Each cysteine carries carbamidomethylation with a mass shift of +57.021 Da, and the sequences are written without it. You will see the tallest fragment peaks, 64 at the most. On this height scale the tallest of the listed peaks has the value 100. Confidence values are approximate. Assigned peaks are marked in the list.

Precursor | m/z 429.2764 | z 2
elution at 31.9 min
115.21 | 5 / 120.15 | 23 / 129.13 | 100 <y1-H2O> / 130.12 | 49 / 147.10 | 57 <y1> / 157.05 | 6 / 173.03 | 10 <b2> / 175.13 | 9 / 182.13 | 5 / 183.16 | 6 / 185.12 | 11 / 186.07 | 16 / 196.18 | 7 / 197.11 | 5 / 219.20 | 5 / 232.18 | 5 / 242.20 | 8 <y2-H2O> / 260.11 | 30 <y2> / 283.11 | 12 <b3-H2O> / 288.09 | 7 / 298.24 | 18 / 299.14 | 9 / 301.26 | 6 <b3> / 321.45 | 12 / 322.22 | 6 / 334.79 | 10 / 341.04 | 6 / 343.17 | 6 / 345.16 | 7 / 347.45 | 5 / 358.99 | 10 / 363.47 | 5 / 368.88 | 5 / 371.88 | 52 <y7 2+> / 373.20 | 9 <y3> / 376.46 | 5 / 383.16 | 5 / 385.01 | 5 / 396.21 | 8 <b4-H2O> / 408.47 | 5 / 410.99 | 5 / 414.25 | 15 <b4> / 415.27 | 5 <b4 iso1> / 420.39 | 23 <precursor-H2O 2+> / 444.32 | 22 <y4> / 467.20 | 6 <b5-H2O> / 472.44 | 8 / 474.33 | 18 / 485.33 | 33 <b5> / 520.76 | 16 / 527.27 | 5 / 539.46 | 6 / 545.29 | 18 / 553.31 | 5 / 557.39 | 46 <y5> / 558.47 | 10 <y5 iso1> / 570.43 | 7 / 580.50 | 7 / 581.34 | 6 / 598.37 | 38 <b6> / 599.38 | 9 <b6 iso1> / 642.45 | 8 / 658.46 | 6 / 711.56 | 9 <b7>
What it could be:
1) DGKLAILK - very strong, 99%
Modified residues: none; Precursor error: +0.1 ppm; Bonds covered: 7 of 7; Protein: Superoxide dismutase (sodB, A0A1S1P2J3); Position in protein: 133-140; Species: Methylorubrum extorquens; Observed mass: 856.538 Da; Order not shown by the fragments: none

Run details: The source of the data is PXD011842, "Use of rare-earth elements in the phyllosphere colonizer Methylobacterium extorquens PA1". The biological source of the sample is Methylorubrum extorquens PA1. Conditions of this sample: strain: PA1; material: bacterial cells. Digested with trypsin. Acquisition: HCD on Orbitrap Fusion. MS2 resolution: low (0.5 m/z tolerance).